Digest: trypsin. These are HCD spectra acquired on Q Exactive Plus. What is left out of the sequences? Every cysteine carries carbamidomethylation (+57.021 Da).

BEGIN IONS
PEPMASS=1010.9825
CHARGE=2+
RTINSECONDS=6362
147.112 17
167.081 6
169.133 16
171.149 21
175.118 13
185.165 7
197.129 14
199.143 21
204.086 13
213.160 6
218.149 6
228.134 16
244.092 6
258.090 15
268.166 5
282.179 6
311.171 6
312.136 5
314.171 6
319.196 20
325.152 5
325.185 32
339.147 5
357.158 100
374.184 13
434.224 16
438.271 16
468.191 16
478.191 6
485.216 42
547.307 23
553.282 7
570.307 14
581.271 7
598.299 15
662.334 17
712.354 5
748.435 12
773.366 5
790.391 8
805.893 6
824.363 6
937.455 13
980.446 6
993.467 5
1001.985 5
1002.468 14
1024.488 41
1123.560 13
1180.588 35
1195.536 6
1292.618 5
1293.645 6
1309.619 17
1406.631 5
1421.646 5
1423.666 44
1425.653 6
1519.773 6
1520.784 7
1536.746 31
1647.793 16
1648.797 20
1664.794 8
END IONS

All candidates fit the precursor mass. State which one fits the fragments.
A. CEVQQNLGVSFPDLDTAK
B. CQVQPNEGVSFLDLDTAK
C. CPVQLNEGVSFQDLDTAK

Answer: C
Compare the matched b and y ions: 6 for A, 6 for B and 19 for C.

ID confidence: 99%
Fragment assignments: 147.112 [y1], 169.133 [int PV-28], 197.129 [int PV], 218.149 [y2], 228.134 [int VQ], 244.092 [int NE], 258.090 [b2], 319.196 [y3], 325.185 [int PVQ], 339.147 [b3-18], 357.158 [b3], 434.224 [y4], 438.271 [int PVQL], 468.191 [b4-17], 478.191 [int SFQD], 485.216 [b4], 547.307 [y5], 553.282 [y10-18^2], 570.307 [a5], 581.271 [b5-17], 598.299 [b5], 662.334 [y6], 773.366 [y7-17], 790.391 [y7], 824.363 [b7-17], 937.455 [y8], 980.446 [b9-17], 1001.985 [p-18^2], 1002.468 [p-17^2], 1024.488 [y9], 1123.560 [y10], 1180.588 [y11], 1309.619 [y12], 1406.631 [y13-17], 1423.666 [y13], 1536.746 [y14], 1647.793 [y15-17], 1648.797 [y15-17 iso1], 1664.794 [y15]